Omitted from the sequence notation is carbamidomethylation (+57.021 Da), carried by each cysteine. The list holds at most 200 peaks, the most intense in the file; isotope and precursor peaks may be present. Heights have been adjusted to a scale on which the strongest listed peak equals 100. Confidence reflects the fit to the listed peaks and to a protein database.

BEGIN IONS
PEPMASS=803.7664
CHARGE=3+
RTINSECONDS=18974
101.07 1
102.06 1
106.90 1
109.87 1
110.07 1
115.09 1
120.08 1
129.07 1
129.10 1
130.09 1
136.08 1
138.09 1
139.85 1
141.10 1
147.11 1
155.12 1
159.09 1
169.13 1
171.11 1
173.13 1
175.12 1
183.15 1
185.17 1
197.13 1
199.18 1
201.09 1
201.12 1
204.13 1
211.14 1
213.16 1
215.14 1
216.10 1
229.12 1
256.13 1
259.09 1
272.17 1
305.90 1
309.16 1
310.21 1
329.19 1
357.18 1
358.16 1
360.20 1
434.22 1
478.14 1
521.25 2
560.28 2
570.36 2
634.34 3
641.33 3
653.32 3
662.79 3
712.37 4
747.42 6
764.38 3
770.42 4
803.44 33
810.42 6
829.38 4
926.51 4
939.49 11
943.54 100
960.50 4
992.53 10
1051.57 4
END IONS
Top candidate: LGGGDGIAAVQVEEAVPVLLSGAMR - 90%
Modifications: none; Formula: C104H177N29O34S; Calculated monoisotopic mass: 2408.2733 Da; Error: +1.7 ppm; Backbone bonds with an ion: 10 of 24; From protein: Putative M phase phosphoprotein MPP10 (BN1205_095520, B6K8K9); Protein positions: 725-749; Species: Toxoplasma gondii; Order not shown by the fragments: L1-G2, G3-A8, V10-Q11, V12-V16, P17-V18, G22-M24
Ions assigned: {"101.07": "imm Q", "102.06": "imm E", "129.07": "internal GA", "169.13": "internal VP-CO", "171.11": "b2", "173.13": "internal LS-CO", "175.12": "y1", "185.17": "internal VL-CO", "197.13": "internal VP", "201.09": "internal EA", "201.12": "internal LS", "213.16": "internal VL", "216.10": "internal SGA", "229.12": "internal VE", "259.09": "internal EE", "309.16": "y6-NH3²⁺", "310.21": "internal PVL", "357.18": "internal QVE", "358.16": "internal VEE", "434.22": "y4", "521.25": "y5", "634.34": "y6", "641.33": "b8", "712.37": "b9", "747.42": "y7", "926.51": "y9-NH3", "939.49": "b11", "943.54": "y9"}

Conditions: The study's record names Homo sapiens and Toxoplasma gondii RH. Experimental condition: strain: RH AP2XII-1 mAID / AP2XI-2 mAID; material: infected human foreskin fibroblast cells; genotype: AP2XII-1 and AP2XI-2 conditional double knockdown (auxin-inducible degron); treatment: indole-3-acetic acid (AP2 depletion); time: 48 h; medium: DMEM with 10% fetal bovine serum. The digestion used trypsin. The mass spectrometer used for acquisition was Q Exactive HF.